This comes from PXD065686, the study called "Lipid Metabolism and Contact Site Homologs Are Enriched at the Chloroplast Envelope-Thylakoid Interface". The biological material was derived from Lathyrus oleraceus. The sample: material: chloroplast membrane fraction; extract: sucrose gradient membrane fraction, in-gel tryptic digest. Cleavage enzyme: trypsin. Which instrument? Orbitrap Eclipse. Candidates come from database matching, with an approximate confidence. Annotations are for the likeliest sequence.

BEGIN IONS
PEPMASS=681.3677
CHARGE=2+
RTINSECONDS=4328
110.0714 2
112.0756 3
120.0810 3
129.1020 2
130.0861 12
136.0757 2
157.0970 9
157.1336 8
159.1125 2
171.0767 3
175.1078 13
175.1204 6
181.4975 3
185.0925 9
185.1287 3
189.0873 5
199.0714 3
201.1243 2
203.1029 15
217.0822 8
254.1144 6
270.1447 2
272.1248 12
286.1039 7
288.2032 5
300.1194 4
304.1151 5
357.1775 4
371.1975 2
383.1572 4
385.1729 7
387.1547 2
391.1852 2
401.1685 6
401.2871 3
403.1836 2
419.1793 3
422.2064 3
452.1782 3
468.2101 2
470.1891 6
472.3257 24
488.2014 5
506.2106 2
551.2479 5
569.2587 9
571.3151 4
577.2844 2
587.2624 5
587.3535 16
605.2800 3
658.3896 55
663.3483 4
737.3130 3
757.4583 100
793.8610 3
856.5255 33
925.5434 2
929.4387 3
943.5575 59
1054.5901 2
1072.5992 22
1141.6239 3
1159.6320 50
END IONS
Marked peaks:
175.12 y1
288.20 y2
401.29 y3
472.33 y4
587.35 y5
658.39 y6
757.46 y7
856.53 y8
943.56 y9
1072.60 y10
1159.63 y11
203.10 b2
419.18 b4
506.21 b5
605.28 b6
925.54 y9-H2O
1054.59 y10-H2O
1141.62 y11-H2O
571.32 y11-H2O++
185.09 b2-H2O
272.12 b3-H2O
401.17 b4-H2O
488.20 b5-H2O
587.26 b6-H2O
175.11 a2
391.19 a4
577.28 a6
157.13 int AL-CO
171.08 int TS-H2O
185.13 int AL
189.09 int TS
199.07 int SE-H2O
217.08 int SE
286.10 int SES-H2O
304.12 int SES
357.18 int VADA
403.18 int SESV
Proposed peptide: TTSESVVADALLR [99%]
Modified residues: none
Elemental formula: C57H100N16O22
Calculated monoisotopic mass: 1360.7198 Da
Error: +0.8 ppm
Order taken from the database: none